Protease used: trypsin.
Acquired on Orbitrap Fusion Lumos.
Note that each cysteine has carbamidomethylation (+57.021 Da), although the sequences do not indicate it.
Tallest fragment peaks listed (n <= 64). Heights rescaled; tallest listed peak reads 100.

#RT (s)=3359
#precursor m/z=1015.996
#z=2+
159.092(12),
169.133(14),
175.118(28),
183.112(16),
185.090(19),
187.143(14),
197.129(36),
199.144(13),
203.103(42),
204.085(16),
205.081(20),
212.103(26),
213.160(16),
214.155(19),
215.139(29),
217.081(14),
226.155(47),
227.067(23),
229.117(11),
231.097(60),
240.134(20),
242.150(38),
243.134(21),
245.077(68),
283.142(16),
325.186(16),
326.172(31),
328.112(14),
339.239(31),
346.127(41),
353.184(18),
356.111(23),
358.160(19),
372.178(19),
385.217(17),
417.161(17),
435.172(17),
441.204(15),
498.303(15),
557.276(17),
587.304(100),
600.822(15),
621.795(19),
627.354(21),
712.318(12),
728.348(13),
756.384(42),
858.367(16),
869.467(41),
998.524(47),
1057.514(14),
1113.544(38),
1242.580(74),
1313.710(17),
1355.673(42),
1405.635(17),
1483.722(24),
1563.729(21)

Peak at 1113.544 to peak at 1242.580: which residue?
The peaks are 129.036 apart, matching glutamate (E) with residue mass 129.043.

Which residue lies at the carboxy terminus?
Alanine, A.

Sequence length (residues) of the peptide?
17 residues in total.

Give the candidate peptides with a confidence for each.
KQQIEELEDELQITEDA (confidence 99%)

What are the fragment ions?
205.081,y2+
435.172,y4+
385.217,b3+
498.303,b4+
627.354,b5+
756.384,b6+
869.467,b7+
998.524,b8+
1113.544,b9+
557.276,b9++
1242.580,b10+
621.795,b10++
1355.673,b11+
1483.722,b12+
417.161,y4-H2O+
240.134,b2-NH3+
328.112,internal TED-H2O
346.127,internal TED
358.160,internal LED
372.178,internal IEE

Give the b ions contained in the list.
b3, b4, b5, b6, b7, b8, b9, b10, b11 and b12.

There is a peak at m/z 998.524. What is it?
The identity of the m/z 998.524 peak is b8+: the first 8 residues (KQQIEELE), charge 1+.

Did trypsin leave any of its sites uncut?
1 left uncut: after K1.